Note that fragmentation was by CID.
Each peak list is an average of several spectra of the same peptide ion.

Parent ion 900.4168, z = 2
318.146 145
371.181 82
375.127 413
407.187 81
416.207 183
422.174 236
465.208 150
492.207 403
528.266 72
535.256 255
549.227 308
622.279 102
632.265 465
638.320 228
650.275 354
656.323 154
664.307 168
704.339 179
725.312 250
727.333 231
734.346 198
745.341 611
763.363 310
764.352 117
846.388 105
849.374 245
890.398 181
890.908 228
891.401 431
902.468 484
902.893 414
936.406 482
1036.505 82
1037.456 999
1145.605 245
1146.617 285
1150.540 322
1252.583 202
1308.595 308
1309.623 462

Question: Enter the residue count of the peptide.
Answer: 18 residues long.

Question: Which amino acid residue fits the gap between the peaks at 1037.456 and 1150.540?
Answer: The spacing comes out at 113.084. That corresponds to leucine or isoleucine (L/I), residue mass 113.084.

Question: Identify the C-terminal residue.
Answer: The residue is arginine (R).

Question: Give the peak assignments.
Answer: 422.174 y3 +SC(cam)R, 535.256 y4 +L, 734.346 y7 +AGA, 849.374 y8 +D, 936.406 y9 +S, 1037.456 y10 +T, 1150.540 y11 +I, 1308.595 y13 +GT, 704.339 y14(2+) +V, 492.207 b5, 549.227 b6 +G, 650.275 b7 +T, 763.363 b8 +I, 375.127 b4-H2O, 632.265 b7-H2O, 745.341 b8-H2O, 846.388 b9-H2O, 622.279 a7, 891.401 parent-H2O(2+), 318.146 internal SMV

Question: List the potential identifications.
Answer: SSSMVGTITSDAGALSC(cam)R
Confidence: very high

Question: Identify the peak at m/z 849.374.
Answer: m/z 849.374 represents y8, namely the last 8 residues (DAGALSCR), charge 1+.

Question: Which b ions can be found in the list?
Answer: b5, b6, b7 and b8.